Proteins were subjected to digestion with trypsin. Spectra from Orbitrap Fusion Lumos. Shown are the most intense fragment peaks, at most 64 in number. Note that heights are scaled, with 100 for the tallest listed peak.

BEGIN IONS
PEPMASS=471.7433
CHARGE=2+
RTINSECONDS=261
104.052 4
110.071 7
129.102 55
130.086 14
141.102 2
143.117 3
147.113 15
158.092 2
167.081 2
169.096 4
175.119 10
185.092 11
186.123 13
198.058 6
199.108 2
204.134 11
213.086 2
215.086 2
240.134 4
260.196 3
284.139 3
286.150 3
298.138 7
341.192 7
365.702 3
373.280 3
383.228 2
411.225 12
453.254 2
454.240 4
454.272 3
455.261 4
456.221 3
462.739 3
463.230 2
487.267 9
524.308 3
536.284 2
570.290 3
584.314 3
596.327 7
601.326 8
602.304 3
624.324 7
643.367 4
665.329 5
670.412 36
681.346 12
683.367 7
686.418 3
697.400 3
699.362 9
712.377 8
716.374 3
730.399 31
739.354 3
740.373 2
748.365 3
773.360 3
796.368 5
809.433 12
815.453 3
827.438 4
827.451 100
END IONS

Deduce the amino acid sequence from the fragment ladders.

The precursor at m/z 471.7433, charge 2+, has a neutral mass of 941.472 Da.

Starting from water plus a proton (19.018), the y series reads from the C-terminus:
y1 147.113: +128.095 = K
y2 204.134: +57.021 = G
y4 487.267: +283.133 = tentatively P + W, order unknown
y5 643.367: +156.100 = R
y6 730.399: +87.032 = S
y7 827.451: +97.052 = P
From the last y ion to the whole peptide (MH+): 115.03 = D

b ions in order from the N-terminus, measured from a proton (1.007):
b2 213.086: +212.079 = tentatively D + P, order unknown
b4 456.221: +243.135 = tentatively D + K, or R + S, order unknown
b6 739.354: +283.133 = tentatively P + W, order unknown
b7 796.368: +57.014 = G
Delta mass, final b ion to full peptide (MH+ minus water): 128.10 = K

So far the sequence reads DPSR{283.133}GK, with masses in place of the unread parts.

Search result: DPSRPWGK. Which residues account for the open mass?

283.133 Da is PW, whose residues add up to 283.132.
Calculated mass 941.472 Da; observed 941.472 Da.

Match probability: 99%
Ions assigned: 129.102 y1-H2O, 130.086 y1-NH3, 147.113 y1, 185.092 a2, 186.123 y2-H2O, 204.134 y2, 213.086 b2, 284.139 internal-PW, 341.192 internal-PSR, 365.702 y6++, 456.221 b4, 462.739 precursor-H2O++, 463.230 precursor-NH3++, 487.267 y4, 624.324 internal-PSRPW, 643.367 y5, 681.346 internal-PSRPWG, 712.377 y6-H2O, 730.399 y6, 739.354 b6, 796.368 b7, 809.433 y7-H2O, 827.451 y7